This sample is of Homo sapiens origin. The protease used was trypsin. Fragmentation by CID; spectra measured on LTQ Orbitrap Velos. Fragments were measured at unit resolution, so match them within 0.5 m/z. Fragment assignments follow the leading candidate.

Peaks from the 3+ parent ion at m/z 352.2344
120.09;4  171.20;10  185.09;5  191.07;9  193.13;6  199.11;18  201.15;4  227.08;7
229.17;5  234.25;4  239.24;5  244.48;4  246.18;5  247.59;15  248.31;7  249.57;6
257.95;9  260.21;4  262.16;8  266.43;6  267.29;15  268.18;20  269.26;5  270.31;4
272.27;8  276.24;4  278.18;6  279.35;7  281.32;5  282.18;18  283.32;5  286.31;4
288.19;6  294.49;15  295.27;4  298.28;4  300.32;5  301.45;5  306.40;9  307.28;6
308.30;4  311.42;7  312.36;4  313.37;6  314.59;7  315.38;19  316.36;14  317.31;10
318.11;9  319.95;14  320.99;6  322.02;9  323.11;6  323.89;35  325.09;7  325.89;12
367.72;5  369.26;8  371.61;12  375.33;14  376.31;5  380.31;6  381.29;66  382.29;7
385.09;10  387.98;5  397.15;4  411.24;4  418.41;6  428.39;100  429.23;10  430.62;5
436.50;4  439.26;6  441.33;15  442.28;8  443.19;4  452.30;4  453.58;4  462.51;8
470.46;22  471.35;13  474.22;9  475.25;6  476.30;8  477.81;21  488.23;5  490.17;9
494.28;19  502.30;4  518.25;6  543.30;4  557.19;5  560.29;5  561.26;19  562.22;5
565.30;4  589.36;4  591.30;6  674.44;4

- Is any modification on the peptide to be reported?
  Yes. Mods: a SILAC label on K2 and a heavy SILAC label on R9.

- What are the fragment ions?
  y2 +SR[+6.0201]	268.18
y3 +I	381.29
y4 +I	494.28
y4^2+	247.59
b2 +IK[+4.0251]	246.18
b3 +E	375.33
b5 +SV	561.26
b6 +I	674.44
b3 iso1	376.31
y3 iso1	382.29
b5 iso1	562.22

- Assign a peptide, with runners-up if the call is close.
  IK[+4.0251]ESVIISR[+6.0201], 99%

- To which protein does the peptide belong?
  E3 ubiquitin-protein ligase TRIM22 (TRIM22, Q8IYM9), residues 43 to 51.

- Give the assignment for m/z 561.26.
  The peak at m/z 561.26 belongs to b5, i.e. the first 5 residues (IKESV), charge 1+.

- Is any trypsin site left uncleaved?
  Zero.

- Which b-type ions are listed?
  b2, b3, b5 and b6.